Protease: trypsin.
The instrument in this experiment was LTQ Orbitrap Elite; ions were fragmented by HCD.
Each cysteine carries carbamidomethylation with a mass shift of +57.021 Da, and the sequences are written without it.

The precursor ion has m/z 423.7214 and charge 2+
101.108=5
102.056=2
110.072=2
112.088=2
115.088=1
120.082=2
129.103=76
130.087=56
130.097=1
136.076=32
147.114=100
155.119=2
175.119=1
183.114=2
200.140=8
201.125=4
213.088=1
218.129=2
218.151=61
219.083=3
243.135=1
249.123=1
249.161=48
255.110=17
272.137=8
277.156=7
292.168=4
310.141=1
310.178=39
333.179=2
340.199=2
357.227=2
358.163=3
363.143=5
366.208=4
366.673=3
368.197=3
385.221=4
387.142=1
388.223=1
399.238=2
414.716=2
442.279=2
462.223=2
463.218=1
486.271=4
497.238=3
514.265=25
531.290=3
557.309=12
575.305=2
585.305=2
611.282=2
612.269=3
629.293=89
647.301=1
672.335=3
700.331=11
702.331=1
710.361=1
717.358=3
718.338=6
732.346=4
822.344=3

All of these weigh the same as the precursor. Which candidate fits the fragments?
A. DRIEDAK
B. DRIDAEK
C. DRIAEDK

It is A, DRIEDAK.

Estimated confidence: almost certain, 99%
Marked peaks: imm(K) = 101.108, imm(E) = 102.056, imm(R-17) = 112.088, y1-18 = 129.103, y1-17 = 130.087, y1 = 147.114, y2-18 = 200.140, y2-17 = 201.125, y2 = 218.151, internal-IE = 243.135, b4-17^2 = 249.123, b2-17 = 255.110, b2 = 272.137, y3 = 333.179, a3 = 357.227, internal-IED = 358.163, y6^2 = 366.208, b3-17 = 368.197, b3 = 385.221, internal-RIE = 399.238, prec-18^2 = 414.716, y4 = 462.223, a4 = 486.271, b4-17 = 497.238, b4 = 514.265, y5 = 575.305, b5-18 = 611.282, b5-17 = 612.269, b5 = 629.293, a6 = 672.335, b6 = 700.331